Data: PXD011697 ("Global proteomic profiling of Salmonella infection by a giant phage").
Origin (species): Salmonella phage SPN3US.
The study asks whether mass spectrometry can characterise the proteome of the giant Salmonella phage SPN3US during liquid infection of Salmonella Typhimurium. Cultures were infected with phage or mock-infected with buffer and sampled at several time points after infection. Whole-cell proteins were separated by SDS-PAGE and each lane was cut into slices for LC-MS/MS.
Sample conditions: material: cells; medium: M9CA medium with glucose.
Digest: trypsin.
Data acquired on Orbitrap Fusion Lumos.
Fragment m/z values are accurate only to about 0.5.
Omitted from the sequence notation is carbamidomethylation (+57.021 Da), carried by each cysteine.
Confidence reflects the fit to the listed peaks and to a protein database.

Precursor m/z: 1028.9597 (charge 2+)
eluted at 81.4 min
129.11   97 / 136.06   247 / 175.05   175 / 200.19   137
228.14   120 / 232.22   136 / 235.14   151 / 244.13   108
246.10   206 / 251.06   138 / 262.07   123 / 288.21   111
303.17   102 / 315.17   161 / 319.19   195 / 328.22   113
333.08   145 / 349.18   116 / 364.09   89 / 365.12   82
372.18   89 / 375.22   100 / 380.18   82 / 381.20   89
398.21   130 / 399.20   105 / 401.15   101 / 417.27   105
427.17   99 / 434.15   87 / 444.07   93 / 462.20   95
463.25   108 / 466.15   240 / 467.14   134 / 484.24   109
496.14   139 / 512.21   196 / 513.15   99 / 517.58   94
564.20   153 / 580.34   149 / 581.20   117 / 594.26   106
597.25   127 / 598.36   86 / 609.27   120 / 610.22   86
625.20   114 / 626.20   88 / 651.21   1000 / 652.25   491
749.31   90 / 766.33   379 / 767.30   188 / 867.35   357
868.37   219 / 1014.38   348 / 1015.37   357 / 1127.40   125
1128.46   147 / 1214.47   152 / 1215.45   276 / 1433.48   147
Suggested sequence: YSMNISM[+15.9949]SLFTN[+0.9840]GQFSGR
Conf.: low, 55%
Runners-up: YSM[+15.9949]NISMSLFTN[+0.9840]GQFSGR (low, 40%)
Organism: Salmonella phage
Measured neutral mass: 2055.905 Da
Fragment annotation for the leading candidate:
651.21  y6+
652.25  y6+ M+1
766.33  y7+
867.35  y8+
1015.37  a9+
1014.38  y9+
466.15  y4+
868.37  y8+ M+1
319.19  y3+
767.30  y7+ M+1
175.05  y1+
564.20  y10++
1214.47  y11+
496.14  b4+
251.06  b2+
232.22  y2+
1127.40  y10+
609.27  b5+
594.26  y5+
749.31  y7-NH3+
364.09  b3-H2O+